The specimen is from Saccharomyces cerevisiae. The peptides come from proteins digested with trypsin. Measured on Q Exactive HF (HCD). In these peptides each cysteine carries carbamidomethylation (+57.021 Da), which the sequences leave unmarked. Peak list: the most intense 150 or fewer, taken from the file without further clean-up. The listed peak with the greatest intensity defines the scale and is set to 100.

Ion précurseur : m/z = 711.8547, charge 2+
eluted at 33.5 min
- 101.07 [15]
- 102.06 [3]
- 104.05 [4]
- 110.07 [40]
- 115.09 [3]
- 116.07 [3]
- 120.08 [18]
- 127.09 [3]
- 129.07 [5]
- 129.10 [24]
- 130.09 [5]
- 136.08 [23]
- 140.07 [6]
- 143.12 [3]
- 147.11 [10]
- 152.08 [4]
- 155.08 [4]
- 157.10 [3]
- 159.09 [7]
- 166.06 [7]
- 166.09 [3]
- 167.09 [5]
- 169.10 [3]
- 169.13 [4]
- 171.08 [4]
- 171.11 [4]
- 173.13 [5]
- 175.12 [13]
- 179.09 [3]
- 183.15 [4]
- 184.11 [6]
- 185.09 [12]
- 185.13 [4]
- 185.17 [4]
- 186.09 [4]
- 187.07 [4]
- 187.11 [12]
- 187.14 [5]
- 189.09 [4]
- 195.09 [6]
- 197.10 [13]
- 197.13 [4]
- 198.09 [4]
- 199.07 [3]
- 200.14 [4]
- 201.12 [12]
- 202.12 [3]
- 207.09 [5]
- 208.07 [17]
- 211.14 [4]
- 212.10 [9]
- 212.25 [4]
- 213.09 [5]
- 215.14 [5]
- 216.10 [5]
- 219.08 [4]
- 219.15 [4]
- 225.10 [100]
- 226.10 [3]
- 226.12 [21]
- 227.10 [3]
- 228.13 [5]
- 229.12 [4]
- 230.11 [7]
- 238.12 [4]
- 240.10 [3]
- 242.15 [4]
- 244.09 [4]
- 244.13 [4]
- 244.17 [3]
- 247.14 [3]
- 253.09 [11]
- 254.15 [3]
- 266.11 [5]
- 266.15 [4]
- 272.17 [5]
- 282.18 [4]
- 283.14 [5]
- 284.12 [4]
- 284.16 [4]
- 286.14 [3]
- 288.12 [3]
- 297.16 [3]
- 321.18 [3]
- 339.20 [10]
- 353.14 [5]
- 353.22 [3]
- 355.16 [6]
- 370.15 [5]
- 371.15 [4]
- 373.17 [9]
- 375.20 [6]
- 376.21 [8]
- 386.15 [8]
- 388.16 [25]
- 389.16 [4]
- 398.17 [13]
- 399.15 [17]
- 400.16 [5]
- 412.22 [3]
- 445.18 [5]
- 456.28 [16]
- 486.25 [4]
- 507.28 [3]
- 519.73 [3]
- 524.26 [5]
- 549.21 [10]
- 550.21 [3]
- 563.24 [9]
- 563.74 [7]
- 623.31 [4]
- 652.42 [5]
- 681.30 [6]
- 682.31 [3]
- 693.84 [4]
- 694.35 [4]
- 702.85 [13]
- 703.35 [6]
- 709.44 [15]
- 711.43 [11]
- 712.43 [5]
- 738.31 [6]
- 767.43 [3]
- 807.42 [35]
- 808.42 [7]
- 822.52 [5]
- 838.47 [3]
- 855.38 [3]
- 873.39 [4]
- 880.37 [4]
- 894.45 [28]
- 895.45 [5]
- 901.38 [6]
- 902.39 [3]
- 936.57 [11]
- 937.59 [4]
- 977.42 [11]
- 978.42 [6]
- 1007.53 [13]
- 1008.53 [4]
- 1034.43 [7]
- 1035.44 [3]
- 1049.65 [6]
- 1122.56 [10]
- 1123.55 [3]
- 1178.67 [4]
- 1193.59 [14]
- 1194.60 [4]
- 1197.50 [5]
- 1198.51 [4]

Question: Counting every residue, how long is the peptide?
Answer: Length: 12 residues.

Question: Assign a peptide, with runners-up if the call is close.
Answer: QTADLSPSVYWR
Probability: 0.99

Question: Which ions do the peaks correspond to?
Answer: y1 +R = 175.12 | y3 +YW = 524.26 | y6 +PSV = 807.42 | y7 +S = 894.45 | y8 +L = 1007.53 | y9 +D = 1122.56 | y10 +A = 1193.59 | b2 +QT = 230.11 | b2-H2O = 212.10 | b2-NH3 = 213.09 | b3-H2O = 283.14 | b3-NH3 = 284.12 | b4-H2O = 398.17 | b4-NH3 = 399.15 | a1 = 101.07 | a2 = 202.12 | precursor-H2O++ = 702.85 | int. PSV-H2O = 266.15 | int. PSV = 284.16 | int. TAD = 288.12 | imm. Y = 136.08 | imm. W = 159.09 | b4-NH3 isotope = 400.16 | precursor-H2O++ isotope = 703.35 | y6 isotope = 808.42 | y7 isotope = 895.45 | y8 isotope = 1008.53 | y9 isotope = 1123.55 | y10 isotope = 1194.60

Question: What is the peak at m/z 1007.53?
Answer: You are looking at y8 at m/z 1007.53, which corresponds to the last 8 residues (LSPSVYWR), charge 1+.

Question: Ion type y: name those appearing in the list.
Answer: y1, y3, y6, y7, y8, y9 and y10.

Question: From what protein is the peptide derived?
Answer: 60S ribosomal export protein NMD3 (NMD3, P38861), residues 292 to 303.

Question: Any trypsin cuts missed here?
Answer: Missed cleavages: none.